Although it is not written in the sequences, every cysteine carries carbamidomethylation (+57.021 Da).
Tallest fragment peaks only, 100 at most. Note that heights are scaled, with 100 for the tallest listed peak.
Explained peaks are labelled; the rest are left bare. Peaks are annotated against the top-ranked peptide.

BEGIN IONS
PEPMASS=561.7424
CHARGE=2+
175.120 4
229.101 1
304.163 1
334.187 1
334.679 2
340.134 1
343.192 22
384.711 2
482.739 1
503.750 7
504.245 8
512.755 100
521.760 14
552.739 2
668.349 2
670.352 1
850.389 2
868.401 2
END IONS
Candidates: no confident match

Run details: The study's record names Saccharomyces cerevisiae and Homo sapiens. Conditions of this sample: extract: phosphopeptides (Fe(III)-IMAC enrichment). Acquired on Orbitrap Fusion Lumos.